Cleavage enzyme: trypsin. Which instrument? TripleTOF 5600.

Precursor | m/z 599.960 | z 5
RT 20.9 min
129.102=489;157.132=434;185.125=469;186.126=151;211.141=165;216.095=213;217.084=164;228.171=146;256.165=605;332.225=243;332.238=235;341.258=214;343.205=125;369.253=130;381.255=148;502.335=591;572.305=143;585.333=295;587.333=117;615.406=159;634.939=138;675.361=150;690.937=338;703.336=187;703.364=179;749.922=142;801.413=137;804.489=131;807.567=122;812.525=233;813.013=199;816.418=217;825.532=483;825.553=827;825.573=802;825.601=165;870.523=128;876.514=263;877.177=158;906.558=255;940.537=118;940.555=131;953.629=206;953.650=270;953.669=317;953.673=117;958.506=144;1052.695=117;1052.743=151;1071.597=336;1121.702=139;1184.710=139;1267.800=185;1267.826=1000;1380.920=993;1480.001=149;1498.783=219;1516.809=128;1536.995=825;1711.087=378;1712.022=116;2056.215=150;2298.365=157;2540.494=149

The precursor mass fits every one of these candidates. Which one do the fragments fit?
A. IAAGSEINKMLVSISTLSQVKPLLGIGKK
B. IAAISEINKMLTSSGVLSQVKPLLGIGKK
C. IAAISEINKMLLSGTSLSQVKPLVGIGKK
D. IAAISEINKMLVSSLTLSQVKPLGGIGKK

B; IAAISEINKMLTSSGVLSQVKPLLGIGKK.

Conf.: 0.99
Peak assignments: y1-H2O at 129.10 | a2 at 157.13 | b2 at 185.13 | int GK at 186.13 | int SE at 217.08 | a3 at 228.17 | b3 at 256.17 | y3 at 332.23 | a4 at 341.26 | b4 at 369.25 | y5 at 502.34 | b6 at 585.33 | y13(2+) at 690.94 | y23(3+) at 804.49 | y16(2+) at 812.53 | y8 at 825.55 | y25(3+) at 876.51 | y18(2+) at 906.56 | b9 at 940.56 | y9 at 953.65 | b10 at 1071.60 | y12 at 1267.80 | y13 at 1380.92 | b15-H2O at 1498.78 | b15 at 1516.81 | y15 at 1537.00 | y20 at 2056.22 | y22 at 2298.37 | y24 at 2540.49